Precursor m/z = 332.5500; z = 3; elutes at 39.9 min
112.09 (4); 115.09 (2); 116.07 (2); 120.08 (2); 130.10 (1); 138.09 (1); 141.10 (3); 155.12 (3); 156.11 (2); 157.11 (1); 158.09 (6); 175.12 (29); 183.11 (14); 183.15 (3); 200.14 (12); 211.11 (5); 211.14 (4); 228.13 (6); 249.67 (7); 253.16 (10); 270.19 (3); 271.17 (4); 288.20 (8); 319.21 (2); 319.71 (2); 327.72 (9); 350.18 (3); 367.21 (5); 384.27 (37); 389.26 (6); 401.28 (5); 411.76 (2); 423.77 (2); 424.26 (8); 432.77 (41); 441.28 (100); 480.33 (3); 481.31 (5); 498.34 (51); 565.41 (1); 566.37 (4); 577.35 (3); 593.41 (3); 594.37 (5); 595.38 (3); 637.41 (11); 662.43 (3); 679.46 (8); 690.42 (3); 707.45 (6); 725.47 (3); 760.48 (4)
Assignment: LNIRPLLR with an M+1 precursor - 0.90
PTMs: none
Formula: C45H83N15O10
Protein: 116 kDa U5 small nuclear ribonucleoprotein component (EFTUD2, Q15029)
Stretches of unproven order: none
Peak assignments: immonium R-NH3 at 112.09, y1-H2O at 157.11, y1-NH3 at 158.09, y1 at 175.12, internal PL-CO at 183.15, a2 at 200.14, b2-NH3 at 211.11, internal PL at 211.14, b2 at 228.13, y4++ at 249.67, y2-H2O at 270.19, y2-NH3 at 271.17, y2 at 288.20, y5-NH3++ at 319.21, y5-NH3++ iso1 at 319.71, y5++ at 327.72, y6++ at 384.27, y3 at 401.28, y7-NH3++ at 432.77, y7++ at 441.28, y4-NH3 at 481.31, y4 at 498.34, a5 at 566.37, b5-NH3 at 577.35, b5 at 594.37, y5-NH3 at 637.41, a6 at 679.46, b6-NH3 at 690.42, b6 at 707.45

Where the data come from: The sample was sourced from Homo sapiens. The peptides come from proteins digested with trypsin. The experiment used HCD for fragmentation.